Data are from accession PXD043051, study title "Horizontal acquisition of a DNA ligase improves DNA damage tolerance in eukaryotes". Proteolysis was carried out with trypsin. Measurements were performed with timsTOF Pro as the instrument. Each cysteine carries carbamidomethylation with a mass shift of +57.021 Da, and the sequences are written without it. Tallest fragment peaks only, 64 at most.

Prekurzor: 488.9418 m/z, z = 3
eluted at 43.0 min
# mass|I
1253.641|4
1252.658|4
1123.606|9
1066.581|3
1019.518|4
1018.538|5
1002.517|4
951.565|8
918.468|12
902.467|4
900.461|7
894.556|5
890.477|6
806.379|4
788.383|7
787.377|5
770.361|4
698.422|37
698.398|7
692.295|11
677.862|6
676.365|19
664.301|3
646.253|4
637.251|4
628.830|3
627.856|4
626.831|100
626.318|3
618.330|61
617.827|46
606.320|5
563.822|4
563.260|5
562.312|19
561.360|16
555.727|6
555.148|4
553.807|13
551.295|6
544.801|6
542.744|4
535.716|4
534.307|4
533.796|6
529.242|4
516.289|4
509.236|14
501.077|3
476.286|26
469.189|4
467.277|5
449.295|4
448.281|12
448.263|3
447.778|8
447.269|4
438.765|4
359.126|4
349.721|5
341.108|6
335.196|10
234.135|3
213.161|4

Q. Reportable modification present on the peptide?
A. Negative.

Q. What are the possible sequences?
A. LVEGDGPVHLITSK
How sure: 0.99

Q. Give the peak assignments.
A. 626.831 -> y_12^2; 618.330 -> y_12-H2O^2 iso1; 617.827 -> y_12-H2O^2; 698.422 -> y_6; 476.286 -> y_9^2; 562.312 -> y_11^2; 676.365 -> y_13^2; 561.360 -> y_5; 448.281 -> y_4; 335.196 -> y_3; 1123.606 -> y_11; 447.778 -> y_8^2; 951.565 -> y_9; 533.796 -> y_10^2; 894.556 -> y_8; 467.277 -> y_9-H2O^2; 1252.658 -> y_12; 213.161 -> b_2; 438.765 -> y_8-H2O^2; 447.269 -> PVHL internal; 1066.581 -> y_10